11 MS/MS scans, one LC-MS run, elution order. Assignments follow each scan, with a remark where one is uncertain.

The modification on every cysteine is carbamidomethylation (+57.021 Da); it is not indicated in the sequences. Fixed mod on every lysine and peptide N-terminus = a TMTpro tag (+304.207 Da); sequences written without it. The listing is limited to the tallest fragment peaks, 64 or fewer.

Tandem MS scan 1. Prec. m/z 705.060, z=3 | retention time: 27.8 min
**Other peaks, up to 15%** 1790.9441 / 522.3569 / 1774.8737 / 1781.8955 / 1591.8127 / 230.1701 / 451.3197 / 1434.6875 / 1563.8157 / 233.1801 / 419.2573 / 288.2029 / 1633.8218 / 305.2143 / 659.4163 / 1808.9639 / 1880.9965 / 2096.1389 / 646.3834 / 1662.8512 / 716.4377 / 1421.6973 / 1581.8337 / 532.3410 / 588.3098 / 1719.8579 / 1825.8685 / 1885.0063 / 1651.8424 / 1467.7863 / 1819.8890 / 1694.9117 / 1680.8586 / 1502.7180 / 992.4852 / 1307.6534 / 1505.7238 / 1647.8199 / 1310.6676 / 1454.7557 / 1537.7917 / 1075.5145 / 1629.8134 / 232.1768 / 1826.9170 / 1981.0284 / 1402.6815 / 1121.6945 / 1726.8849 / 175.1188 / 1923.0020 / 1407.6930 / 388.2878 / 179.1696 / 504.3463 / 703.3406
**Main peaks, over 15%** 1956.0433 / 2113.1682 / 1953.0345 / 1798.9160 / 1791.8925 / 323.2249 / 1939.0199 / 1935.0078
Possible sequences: none found

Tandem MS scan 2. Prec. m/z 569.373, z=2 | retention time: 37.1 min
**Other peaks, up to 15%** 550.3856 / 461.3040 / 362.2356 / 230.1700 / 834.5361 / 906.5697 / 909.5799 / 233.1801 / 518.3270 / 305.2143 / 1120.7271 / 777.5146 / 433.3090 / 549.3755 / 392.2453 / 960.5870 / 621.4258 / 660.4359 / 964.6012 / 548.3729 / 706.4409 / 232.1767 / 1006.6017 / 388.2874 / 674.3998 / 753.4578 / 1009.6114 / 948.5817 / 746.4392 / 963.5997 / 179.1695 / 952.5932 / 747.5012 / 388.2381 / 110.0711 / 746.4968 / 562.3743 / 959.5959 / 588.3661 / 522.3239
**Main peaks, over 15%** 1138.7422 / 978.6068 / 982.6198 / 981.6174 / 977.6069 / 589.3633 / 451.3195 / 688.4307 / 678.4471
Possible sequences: unassigned

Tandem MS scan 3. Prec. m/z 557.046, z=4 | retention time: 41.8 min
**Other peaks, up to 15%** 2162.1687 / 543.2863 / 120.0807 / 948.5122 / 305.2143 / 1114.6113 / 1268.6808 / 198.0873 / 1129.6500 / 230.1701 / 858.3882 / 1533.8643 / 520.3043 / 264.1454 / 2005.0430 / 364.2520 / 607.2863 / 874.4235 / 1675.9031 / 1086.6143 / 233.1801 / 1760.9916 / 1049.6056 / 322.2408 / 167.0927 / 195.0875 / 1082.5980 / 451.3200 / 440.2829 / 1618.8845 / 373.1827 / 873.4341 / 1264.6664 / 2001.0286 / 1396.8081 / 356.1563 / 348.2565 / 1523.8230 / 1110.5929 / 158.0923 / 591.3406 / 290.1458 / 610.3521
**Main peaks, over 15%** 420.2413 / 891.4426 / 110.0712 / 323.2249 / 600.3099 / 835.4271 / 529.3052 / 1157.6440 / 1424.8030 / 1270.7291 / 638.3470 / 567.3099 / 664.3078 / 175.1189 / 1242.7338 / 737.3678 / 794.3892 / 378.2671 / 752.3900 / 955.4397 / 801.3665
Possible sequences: no reliable match

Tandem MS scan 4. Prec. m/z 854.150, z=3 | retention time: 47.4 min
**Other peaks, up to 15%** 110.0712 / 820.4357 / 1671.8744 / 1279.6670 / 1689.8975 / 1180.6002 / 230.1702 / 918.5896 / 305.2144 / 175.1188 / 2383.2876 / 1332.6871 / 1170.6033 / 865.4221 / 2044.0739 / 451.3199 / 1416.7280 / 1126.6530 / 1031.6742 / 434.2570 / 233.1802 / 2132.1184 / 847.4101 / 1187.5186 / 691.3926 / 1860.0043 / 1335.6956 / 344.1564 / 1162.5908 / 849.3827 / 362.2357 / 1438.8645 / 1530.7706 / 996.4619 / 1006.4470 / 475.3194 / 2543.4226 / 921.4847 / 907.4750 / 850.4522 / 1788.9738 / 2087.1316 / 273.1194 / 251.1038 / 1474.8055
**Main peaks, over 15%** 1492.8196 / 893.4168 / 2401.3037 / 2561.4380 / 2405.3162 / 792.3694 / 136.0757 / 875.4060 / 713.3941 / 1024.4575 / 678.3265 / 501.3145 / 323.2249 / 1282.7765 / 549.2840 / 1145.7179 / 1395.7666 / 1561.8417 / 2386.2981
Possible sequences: no peptide assigned

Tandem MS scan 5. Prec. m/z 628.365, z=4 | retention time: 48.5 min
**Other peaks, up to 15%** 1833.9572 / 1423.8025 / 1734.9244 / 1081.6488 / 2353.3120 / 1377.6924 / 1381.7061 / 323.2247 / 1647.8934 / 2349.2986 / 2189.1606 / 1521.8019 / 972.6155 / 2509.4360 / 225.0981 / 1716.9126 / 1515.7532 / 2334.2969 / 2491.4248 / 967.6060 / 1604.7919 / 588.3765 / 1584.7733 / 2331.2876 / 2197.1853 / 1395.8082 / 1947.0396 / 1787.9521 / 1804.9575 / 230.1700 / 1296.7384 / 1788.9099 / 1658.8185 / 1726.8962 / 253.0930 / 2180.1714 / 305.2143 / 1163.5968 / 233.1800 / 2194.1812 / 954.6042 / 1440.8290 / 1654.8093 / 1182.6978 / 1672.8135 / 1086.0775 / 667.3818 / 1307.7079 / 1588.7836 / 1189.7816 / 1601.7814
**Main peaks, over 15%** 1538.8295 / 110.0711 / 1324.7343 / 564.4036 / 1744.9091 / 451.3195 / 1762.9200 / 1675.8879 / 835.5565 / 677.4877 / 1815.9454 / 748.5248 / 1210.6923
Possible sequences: no confident match

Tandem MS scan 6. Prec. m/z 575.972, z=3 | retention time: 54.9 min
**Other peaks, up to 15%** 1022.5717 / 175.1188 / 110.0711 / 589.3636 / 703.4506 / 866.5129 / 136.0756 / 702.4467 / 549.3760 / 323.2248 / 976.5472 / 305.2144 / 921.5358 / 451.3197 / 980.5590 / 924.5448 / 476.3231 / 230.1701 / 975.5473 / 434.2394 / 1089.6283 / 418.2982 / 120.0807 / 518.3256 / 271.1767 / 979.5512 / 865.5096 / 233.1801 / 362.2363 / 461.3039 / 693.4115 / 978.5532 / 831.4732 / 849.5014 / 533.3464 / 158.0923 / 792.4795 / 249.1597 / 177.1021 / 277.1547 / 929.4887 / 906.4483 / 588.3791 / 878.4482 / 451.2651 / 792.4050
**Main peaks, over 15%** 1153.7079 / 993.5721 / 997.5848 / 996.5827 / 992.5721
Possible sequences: unidentified

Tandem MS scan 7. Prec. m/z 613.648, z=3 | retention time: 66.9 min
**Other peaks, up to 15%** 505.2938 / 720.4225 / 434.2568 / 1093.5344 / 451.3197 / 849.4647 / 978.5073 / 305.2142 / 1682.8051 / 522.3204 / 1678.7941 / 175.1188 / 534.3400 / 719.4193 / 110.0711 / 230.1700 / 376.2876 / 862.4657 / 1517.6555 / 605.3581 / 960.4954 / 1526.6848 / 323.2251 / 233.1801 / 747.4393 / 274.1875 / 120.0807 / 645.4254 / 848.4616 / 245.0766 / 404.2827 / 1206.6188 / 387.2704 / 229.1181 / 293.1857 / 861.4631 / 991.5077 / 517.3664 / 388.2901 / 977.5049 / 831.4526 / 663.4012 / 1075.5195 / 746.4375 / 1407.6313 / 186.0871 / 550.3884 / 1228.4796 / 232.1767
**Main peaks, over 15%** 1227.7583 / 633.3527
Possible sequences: unassigned
A peptide near this m/z would explain some peaks: EAQLDEEGQFLVR (3+, m/z 613.33): y1 175.1188, y2 274.1875, y3 387.2704, b2 505.2938, y4 534.3400, b3 633.3527, y6 719.4193, b4 746.4375, y7 848.4616, b5 861.4631, y8 977.5049

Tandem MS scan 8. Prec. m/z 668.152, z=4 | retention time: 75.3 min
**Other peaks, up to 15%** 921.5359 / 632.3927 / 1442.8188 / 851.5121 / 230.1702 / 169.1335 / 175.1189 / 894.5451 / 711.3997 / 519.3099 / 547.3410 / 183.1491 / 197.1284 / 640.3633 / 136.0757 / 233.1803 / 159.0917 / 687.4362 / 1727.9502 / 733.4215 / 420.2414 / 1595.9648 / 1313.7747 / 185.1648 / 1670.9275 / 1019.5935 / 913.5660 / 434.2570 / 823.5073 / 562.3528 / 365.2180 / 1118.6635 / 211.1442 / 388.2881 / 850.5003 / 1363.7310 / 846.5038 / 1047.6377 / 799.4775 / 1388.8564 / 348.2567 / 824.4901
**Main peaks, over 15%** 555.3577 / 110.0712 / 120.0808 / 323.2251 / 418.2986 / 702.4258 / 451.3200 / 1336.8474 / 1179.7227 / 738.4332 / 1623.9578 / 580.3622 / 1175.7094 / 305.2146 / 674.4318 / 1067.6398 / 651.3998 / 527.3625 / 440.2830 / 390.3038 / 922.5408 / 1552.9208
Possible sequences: no confident match

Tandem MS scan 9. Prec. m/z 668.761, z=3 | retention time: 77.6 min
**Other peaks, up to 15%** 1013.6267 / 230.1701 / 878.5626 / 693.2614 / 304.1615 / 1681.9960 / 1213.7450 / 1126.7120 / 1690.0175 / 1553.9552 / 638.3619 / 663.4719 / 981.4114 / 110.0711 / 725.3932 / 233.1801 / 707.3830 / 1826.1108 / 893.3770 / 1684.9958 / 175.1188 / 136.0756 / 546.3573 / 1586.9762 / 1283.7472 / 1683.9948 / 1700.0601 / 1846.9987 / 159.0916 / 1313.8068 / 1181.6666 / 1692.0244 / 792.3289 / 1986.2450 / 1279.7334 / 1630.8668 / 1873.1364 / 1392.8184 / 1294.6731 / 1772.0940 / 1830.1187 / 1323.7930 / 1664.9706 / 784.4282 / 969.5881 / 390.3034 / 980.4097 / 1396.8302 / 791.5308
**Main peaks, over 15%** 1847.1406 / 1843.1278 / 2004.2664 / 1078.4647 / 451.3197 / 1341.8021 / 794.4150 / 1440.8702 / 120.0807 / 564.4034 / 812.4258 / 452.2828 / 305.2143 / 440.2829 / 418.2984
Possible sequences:
1. FEKISNIIK (prob. 85%)
2. none of these (prob. 15%)
Theoretical neutral mass: 2003.2601 Da
Backbone bonds with an ion: 6 of 8
Explained peaks: {"imm(F)": 120.0807, "cleaved tag": 305.2143, "y1": 451.3197, "b1": 452.2828, "y2": 564.4034, "y4": 791.5308, "y5": 878.5626, "b3": 1013.6267, "b4": 1126.7120, "b5": 1213.7450, "b7": 1440.8702, "b8": 1553.9552, "precursor": 2004.2664}
Probably mixed in: FWSSLPSTVCNDER (3+, m/z 667.99): y1 175.1188, y2 304.1615, b2 638.3619, y5 693.2614, b3 725.3932, y6 792.3289, b4 812.4258, y7 893.3770, y8 980.4097

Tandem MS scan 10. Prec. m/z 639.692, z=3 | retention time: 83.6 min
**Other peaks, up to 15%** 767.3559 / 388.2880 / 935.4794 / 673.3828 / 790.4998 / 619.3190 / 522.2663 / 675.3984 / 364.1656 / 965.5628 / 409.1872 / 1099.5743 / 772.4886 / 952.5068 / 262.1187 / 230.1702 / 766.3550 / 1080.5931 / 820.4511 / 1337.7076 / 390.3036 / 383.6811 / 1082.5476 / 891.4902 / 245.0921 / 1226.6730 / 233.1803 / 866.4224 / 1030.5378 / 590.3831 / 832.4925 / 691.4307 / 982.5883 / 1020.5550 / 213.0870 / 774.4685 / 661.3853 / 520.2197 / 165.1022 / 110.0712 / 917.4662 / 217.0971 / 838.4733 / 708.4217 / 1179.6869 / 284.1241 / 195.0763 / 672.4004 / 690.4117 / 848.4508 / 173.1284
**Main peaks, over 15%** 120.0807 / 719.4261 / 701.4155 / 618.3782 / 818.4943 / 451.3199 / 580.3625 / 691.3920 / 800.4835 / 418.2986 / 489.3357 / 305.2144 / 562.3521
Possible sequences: unidentified

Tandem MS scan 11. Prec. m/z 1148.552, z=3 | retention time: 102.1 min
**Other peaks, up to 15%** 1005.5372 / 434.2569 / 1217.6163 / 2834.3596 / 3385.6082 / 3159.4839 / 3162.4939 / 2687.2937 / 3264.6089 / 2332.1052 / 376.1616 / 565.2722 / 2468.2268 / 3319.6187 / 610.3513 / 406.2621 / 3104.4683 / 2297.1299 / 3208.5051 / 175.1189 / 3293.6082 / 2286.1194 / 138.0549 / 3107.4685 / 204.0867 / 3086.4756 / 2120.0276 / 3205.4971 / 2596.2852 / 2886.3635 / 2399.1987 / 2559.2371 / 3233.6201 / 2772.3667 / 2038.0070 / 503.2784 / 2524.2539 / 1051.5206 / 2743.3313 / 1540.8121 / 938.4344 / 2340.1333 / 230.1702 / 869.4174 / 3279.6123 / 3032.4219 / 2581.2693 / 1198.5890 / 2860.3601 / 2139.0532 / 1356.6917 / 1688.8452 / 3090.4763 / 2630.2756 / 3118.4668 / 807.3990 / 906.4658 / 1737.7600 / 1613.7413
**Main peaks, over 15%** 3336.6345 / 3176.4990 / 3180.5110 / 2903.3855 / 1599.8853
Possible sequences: none found

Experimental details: The sample comes from Rattus norvegicus. Recorded for this sample: material: hippocampus; time: aged (70 weeks old at start); tmt mix: ethanol gavage and water gavage rats; fraction: 10. The protease here was trypsin. Acquired on Q Exactive HF.